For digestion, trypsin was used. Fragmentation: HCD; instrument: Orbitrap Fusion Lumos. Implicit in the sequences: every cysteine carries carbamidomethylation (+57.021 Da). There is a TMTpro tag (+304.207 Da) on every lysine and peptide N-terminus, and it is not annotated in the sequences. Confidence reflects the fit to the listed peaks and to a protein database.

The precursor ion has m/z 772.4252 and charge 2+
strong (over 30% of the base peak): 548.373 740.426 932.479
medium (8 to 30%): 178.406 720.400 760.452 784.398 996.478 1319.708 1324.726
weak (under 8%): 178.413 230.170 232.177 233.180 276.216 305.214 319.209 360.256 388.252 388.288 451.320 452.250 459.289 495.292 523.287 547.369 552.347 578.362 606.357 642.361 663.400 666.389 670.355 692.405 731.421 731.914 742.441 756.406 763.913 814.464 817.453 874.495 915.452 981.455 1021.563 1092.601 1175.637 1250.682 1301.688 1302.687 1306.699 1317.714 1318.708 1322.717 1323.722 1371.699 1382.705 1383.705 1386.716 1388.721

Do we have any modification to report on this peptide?
Yes. What should be reported: oxidation on M1.

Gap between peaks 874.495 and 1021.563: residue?
A difference of 147.068 is observed; it matches phenylalanine (F), residue mass 147.068.

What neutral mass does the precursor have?
1542.836 Da [(m/z − 1.00728) × 2].

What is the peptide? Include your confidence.
* M(ox)AFNPDPK	near certain

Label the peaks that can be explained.
y(2): 548.373
precursor-CH4SO++: 740.426
b(6)-CH4SO: 932.479
y(4): 760.452
b(6): 996.478
b(4)-CH4SO: 720.400
b(4): 784.398
b(3)-CH4SO: 606.357
intact tag: 305.214
b(1): 452.250
y(5): 874.495
y(1): 451.320
b(3): 670.355
b(2): 523.287
b(2)-CH4SO: 459.289
y(7): 1092.601
y(6): 1021.563
y(3): 663.400
precursor-NH3++: 763.913
a(3): 642.361
a(2): 495.292
b(5)-CH4SO: 817.453
a(4): 756.406
y(4)-H2O: 742.441

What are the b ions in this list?
b1, b2, b3, b4 and b6.

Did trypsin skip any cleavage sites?
No missed cleavages.